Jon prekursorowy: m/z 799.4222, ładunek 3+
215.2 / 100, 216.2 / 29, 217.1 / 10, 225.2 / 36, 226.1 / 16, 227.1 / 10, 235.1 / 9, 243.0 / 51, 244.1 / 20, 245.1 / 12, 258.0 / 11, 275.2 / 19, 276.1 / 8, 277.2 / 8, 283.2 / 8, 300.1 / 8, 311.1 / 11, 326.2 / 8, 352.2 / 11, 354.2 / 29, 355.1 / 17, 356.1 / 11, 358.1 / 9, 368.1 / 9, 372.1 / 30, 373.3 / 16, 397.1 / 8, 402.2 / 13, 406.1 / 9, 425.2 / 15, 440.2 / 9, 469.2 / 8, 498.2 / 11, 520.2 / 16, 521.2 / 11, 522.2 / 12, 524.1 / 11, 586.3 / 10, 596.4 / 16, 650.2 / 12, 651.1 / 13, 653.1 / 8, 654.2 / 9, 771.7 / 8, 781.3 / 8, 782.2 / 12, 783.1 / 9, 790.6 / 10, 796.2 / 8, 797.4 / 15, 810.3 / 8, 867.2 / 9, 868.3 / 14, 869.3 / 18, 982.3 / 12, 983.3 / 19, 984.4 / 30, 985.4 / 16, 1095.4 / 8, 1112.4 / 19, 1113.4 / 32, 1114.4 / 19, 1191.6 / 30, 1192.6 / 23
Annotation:
ion	m/z
y3	402.2
y5	654.2
y7	810.3
y10	1191.6
y10++	596.4
y11++	653.1
y13++	771.7
b3	258.0
b4-H2O	311.1
b5-H2O	368.1
y10 isotope	1192.6
Top candidate: EAGAGELLLTHLPHFGVHDNLR [90%]
PTMs: none | Calculated monoisotopic mass: 2395.2397 Da | Error: +2.1 ppm | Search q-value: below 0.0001 | Source protein: Probable metallo-hydrolase YhfI (yhfI, O07607) | Residues: 201-222 | Protein's organism: Bacillus subtilis | Observed mass: 2395.245 Da | Stretches of unproven order: E1-G3, A4-L9, T10-H11, P13-F15, G16-V17, H18-D19, N20-R22

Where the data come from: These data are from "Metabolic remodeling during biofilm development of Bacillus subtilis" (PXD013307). Sample source (organism): Bacillus subtilis subsp. subtilis NCIB 3610 = ATCC 6051 = DSM 10. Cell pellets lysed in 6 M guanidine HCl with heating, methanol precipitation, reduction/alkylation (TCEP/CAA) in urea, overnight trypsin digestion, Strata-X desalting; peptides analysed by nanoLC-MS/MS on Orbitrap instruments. Sample conditions: strain: NCIB 3610; material: pellicle biofilm cells; time: 28 h. enzyme=trypsin. Peptide fragmentation: HCD. Fragment tolerance: 0.5 m/z.